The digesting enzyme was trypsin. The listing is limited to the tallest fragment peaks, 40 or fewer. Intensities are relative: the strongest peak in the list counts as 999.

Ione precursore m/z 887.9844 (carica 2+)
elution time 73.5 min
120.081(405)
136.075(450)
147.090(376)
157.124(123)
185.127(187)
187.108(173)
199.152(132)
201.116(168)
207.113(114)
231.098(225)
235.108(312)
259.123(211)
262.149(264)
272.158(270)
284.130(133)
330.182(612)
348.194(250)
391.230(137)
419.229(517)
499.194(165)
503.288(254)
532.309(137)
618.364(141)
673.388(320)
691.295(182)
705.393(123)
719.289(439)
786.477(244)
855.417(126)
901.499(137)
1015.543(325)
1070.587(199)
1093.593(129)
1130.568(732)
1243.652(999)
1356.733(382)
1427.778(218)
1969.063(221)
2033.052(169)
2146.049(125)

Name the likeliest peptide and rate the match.
FSLAIIDNDLGLNIEK (prob. 0.99)

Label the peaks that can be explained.
120.081 = Imm-F | 185.127 = int. LA | 207.113 = a2 | 235.108 = b2 | 272.158 = int. SLA | 330.182 = b3-H2O | 348.194 = b3 | 419.229 = b4 | 503.288 = y4 | 532.309 = b5 | 673.388 = y6 | 705.393 = y13-H2O^2+ | 786.477 = y7 | 901.499 = y8 | 1015.543 = y9 | 1130.568 = y10 | 1243.652 = y11 | 1356.733 = y12 | 1427.778 = y13

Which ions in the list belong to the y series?
y4, y6, y7, y8, y9, y10, y11, y12 and y13.

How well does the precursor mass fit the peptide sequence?
With a calculated m/z of 887.9829, the error comes to +1.7 ppm.

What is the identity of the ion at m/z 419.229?
The ion b4 gives the peak at m/z 419.229; it corresponds to the first 4 residues (FSLA), charge 1+.